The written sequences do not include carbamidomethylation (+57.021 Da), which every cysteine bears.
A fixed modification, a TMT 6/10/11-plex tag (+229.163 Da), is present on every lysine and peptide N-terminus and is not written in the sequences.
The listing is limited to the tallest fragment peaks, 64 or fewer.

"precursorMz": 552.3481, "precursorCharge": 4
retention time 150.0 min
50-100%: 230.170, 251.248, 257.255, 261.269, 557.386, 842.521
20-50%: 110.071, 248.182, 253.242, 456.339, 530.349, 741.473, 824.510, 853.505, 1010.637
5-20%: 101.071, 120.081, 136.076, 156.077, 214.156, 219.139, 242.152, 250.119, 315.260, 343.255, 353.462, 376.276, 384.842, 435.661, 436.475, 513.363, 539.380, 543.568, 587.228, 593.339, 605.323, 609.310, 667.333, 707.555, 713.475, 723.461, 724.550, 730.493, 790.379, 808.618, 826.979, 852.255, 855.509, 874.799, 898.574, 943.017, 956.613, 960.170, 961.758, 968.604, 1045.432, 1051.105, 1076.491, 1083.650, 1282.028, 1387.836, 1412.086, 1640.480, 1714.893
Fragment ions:
376.276 → y1
530.349 → y3
1010.637 → y8
343.255 → b1
456.339 → b2
557.386 → b3
741.473 → b5
842.521 → b6
539.380 → b3-18
723.461 → b5-18
824.510 → b6-18
315.260 → a1
713.475 → a5
101.071 → imm(Q)
230.170 → cleaved tag
Peptide call: IITPSTLQIPGGLRPGK, probability 99%
Molecular formula: C95[13C]8H178N24[15N]2O26
Calculated monoisotopic mass: 2205.3615 Da
Error: +0.8 ppm
Bond coverage: 8 of 16

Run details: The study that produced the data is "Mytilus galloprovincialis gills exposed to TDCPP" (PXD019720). This one is from Mytilus galloprovincialis. Experimental condition: run type: fraction series; material: gills; mixed conditions: control, solvent control (acetone) and TDCPP 10 µg/L at 7 and 28 days; extract: high pH reversed-phase peptide fraction; fraction: fraction 8. The sample was digested using trypsin. Acquisition was done on LTQ Orbitrap Elite.